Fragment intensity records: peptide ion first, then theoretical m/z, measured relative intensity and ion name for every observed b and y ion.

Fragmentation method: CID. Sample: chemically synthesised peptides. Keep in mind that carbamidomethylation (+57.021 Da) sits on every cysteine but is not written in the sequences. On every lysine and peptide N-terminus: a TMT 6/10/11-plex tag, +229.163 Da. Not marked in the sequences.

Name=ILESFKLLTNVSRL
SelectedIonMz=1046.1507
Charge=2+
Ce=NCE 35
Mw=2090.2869
ProductMz	I	label
343.254	0.27	b1
375.235	0.03	y3
401.743	0.02	y7²⁺
456.338	0.22	b2
458.285	0.03	y8²⁺
474.303	0.05	y4
585.381	0.34	b3
588.346	0.18	y5
636.914	0.07	y9²⁺
645.415	0.12	b7²⁺
672.413	0.16	b4
689.394	0.23	y6
701.957	0.12	b8²⁺
710.448	0.06	y10²⁺
752.481	0.17	b9²⁺
753.964	0.28	y11²⁺
802.478	0.43	y7
809.503	0.36	b10²⁺
818.485	0.27	y12²⁺
819.481	0.09	b5
859.037	0.69	b11²⁺
875.027	0.25	y13²⁺
902.553	0.21	b12²⁺
915.562	0.83	y8
980.603	1.00	b13²⁺
1176.739	0.30	b6
1272.820	0.17	y9
1289.823	0.20	b7
1402.907	0.26	b8
1419.889	0.13	y10
1503.955	0.08	b9
1506.921	0.29	y11
1617.998	0.12	b10
1635.963	0.23	y12
1717.066	0.07	b11
1749.047	0.26	y13
1804.098	0.07	b12

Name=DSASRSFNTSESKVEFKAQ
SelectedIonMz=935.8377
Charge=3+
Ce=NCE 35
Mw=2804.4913
ProductMz	I	label
345.197	0.65	b1
432.229	0.12	b2
503.266	0.06	b3
547.775	0.12	b8²⁺
575.371	0.18	y3
590.298	0.06	b4
641.815	0.12	b10²⁺
654.408	0.18	y7²⁺
697.924	0.47	y8²⁺
706.336	0.41	b11²⁺
722.440	0.76	y4
746.399	0.18	b5
749.852	0.24	b12²⁺
762.445	0.35	y9²⁺
805.961	0.76	y10²⁺
833.431	0.41	b6
851.482	0.71	y5
856.485	0.24	y11²⁺
913.507	0.59	y12²⁺
950.551	0.35	y6
978.015	0.53	b14²⁺
980.500	0.06	b7
987.041	0.18	y13²⁺
1030.557	0.29	y14²⁺
1042.537	1.00	b15²⁺
1094.543	0.12	b8
1108.607	0.18	y15²⁺
1116.071	0.24	b16²⁺
1152.123	0.29	y16²⁺
1187.642	0.12	y17²⁺
1195.590	0.12	b9
1231.158	0.53	y18²⁺
1282.623	0.06	b10
1294.700	0.18	b17²⁺
1307.809	0.53	y7
1330.218	0.18	b18²⁺
1394.841	0.24	y8
1411.665	0.24	b11
1498.697	0.06	b12
1610.915	0.06	y10
1711.963	0.06	y11

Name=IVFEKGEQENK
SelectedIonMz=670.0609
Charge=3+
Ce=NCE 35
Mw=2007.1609
ProductMz	I	label
343.254	0.25	b1
376.276	0.10	y1
442.323	0.14	b2
490.319	0.24	y2
538.349	0.22	b5²⁺
566.860	0.14	b6²⁺
589.391	0.09	b3
619.361	0.18	y3
631.381	0.53	b7²⁺
645.875	0.50	y7²⁺
695.411	0.21	b8²⁺
710.396	0.15	y8²⁺
718.434	0.19	b4
747.420	0.21	y4
759.932	0.32	b9²⁺
783.930	0.48	y9²⁺
816.953	0.16	b10²⁺
833.464	1.00	y10²⁺
876.462	0.04	y5
933.484	0.17	y6
1132.713	0.01	b6
1261.756	0.01	b7
1290.742	0.02	y7

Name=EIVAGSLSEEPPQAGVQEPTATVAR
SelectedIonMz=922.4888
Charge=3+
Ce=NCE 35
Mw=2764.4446
ProductMz	I	label
345.224	0.01	y3
446.272	0.03	y4
472.297	0.01	b2
571.365	0.03	b3
600.323	0.02	y12²⁺
642.402	0.02	b4
699.424	0.02	b5
712.878	0.02	y14²⁺
715.410	0.15	y7
761.405	1.00	y15²⁺
786.456	0.03	b6
825.926	0.02	y16²⁺
844.452	0.09	y8
890.447	0.07	y17²⁺
899.540	0.06	b7
972.511	0.10	y9
986.572	0.03	b8
990.505	0.01	y19²⁺
1062.532	0.01	y21²⁺
1071.579	0.02	y10
1098.051	0.02	y22²⁺
1115.615	0.05	b9
1128.601	0.11	y11
1147.585	0.01	y23²⁺
1199.638	0.03	y12
1244.657	0.39	b10
1424.749	0.01	y14
1521.802	0.02	y15

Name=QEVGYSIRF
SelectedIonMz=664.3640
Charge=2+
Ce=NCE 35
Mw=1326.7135
ProductMz	I	label
322.187	0.10	y2
343.187	0.06	y5²⁺
358.229	0.44	b1
371.698	0.07	y6²⁺
421.232	0.04	y7²⁺
435.271	0.09	y3
485.753	0.04	y8²⁺
487.271	0.92	b2
522.303	0.17	y4
581.825	1.00	b8²⁺
586.340	0.51	b3
643.361	0.50	b4
685.367	0.06	y5
742.388	0.42	y6
806.425	0.51	b5
841.457	0.75	y7
893.457	0.59	b6
970.499	0.49	y8
1006.541	0.26	b7

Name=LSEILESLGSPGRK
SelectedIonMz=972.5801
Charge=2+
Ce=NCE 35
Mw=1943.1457
ProductMz	I	label
343.254	0.23	b1
376.276	0.20	y1
430.286	0.14	b2
472.298	0.03	y7²⁺
515.814	0.05	y8²⁺
532.377	0.03	y2
559.329	0.62	b3
580.335	0.03	y9²⁺
589.398	0.02	y3
636.877	0.05	y10²⁺
672.413	0.45	b4
686.451	0.75	y4
693.419	0.16	y11²⁺
757.941	0.03	y12²⁺
773.483	0.28	y5
784.946	0.18	b13²⁺
785.497	0.56	b5
801.457	0.08	y13²⁺
830.505	0.56	y6
914.540	1.00	b6
943.589	0.33	y7
1001.572	0.31	b7
1030.621	0.80	y8
1114.656	0.18	b8
1159.663	0.38	y9
1171.677	0.31	b9
1258.709	0.36	b10
1272.747	0.56	y10
1355.762	0.02	b11
1385.831	0.40	y11
1412.783	0.03	b12
1514.874	0.16	y12
1568.885	0.23	b13
1601.906	0.43	y13

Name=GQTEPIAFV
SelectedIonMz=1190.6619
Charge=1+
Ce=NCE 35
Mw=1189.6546
ProductMz	I	label
415.250	0.09	b2
516.298	0.13	b3
546.329	0.04	y5
645.341	1.00	b4
742.393	0.18	b5
855.477	0.65	b6
926.514	0.91	b7
1073.583	0.89	b8

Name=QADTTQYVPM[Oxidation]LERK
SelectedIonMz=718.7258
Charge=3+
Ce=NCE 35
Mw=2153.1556
ProductMz	I	label
544.293	1.00	b3
774.503	0.67	y4
805.942	0.67	y11²⁺
874.447	0.33	b6
898.974	0.33	y13²⁺

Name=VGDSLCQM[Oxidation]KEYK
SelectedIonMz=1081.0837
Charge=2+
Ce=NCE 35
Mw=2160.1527
ProductMz	I	label
501.287	1.00	b3
830.944	0.75	y9²⁺
916.968	0.25	y11²⁺
1660.880	0.75	y9